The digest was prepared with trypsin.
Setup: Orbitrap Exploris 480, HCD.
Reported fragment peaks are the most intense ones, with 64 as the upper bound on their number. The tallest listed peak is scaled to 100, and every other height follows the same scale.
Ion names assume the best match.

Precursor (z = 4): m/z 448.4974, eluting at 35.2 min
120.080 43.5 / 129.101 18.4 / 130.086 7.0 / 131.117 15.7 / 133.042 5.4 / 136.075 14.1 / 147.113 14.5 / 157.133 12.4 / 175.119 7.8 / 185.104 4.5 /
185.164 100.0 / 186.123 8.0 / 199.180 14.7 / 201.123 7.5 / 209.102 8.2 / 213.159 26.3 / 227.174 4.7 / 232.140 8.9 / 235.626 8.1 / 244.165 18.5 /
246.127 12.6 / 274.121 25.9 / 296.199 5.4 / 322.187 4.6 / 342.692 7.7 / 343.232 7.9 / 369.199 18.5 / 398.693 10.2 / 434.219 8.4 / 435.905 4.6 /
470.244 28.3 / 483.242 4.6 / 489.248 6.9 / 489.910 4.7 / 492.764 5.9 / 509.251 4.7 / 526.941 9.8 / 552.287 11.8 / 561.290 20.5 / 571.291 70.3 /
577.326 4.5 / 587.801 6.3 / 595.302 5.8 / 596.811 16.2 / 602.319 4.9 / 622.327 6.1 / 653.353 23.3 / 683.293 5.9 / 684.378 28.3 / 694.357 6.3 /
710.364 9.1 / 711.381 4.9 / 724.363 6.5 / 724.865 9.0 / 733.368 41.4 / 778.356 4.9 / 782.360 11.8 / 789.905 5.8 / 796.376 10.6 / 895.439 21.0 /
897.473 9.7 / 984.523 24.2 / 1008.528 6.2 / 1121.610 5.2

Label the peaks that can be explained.
175.119: y1 +R | 232.140: y2 +G | 369.199: y3 +H | 185.104: y3^2 | 470.244: y4 +T | 235.626: y4^2 | 571.291: y5 +T | 684.378: y6 +L | 342.692: y6^2 | 984.523: y9 +SNV | 492.764: y9^2 | 561.290: y10^2 +H | 596.811: y11^2 +A | 653.353: y12^2 +L | 435.905: y12^3 | 733.368: y13^2 +C(cam) | 489.248: y13^3 | 789.905: y14^2 +L | 526.941: y14^3 | 213.159: b2 +VI | 1008.528: b9 | 552.287: y10-H2O^2 | 587.801: y11-H2O^2 | 724.363: y13-H2O^2 | 724.865: y13-NH3^2 | 185.164: a2 | 199.180: IL-CO internal | 209.102: AH internal | 227.174: IL internal | 246.127: LC(cam)-CO internal | 274.121: LC(cam) internal | 322.187: LAH internal | 133.042: C(cam) immonium

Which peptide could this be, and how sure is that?
VILC(cam)LAHSNVLTTHGR, near certain, 99%

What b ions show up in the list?
b2 and b9.

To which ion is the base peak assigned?
The peak at m/z 185.164 is assigned to a2, which represents the first 2 residues (VI), charge 1+, minus CO.

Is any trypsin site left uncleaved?
None present.